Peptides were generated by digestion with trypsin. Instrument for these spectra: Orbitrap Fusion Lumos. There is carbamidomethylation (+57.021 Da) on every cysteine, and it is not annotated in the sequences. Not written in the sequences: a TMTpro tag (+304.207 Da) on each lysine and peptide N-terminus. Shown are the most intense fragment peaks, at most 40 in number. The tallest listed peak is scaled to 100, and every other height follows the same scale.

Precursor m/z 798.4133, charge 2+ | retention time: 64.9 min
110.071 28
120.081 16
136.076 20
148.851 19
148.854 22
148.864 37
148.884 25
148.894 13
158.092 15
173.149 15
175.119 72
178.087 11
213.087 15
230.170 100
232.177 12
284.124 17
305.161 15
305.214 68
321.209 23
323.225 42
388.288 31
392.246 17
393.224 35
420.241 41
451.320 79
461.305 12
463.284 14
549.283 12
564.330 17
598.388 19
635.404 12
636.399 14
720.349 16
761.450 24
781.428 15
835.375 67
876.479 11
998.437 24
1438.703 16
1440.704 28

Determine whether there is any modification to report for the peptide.
No, none.

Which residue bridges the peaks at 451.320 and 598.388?
A residue mass of 147.068, that of phenylalanine (F), matches the observed gap of 147.068.

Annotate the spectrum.
451.32 -> y1 +K, 598.39 -> y2 +F, 761.45 -> y3 +Y, 876.48 -> y4 +D, 420.24 -> b1 +D, 549.28 -> b2 +E, 720.35 -> b4 +GN, 835.38 -> b5 +D, 998.44 -> b6 +Y, 392.25 -> a1, 120.08 -> imm F, 136.08 -> imm Y, 305.21 -> whole tag

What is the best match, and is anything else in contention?
DEGNDYFK, firm

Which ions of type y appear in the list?
y1, y2, y3 and y4.

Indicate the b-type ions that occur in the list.
b1, b2, b4, b5 and b6.

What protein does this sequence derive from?
Tetratricopeptide repeat protein 4 (Ttc4, Q8R3H9), residues 84 to 91.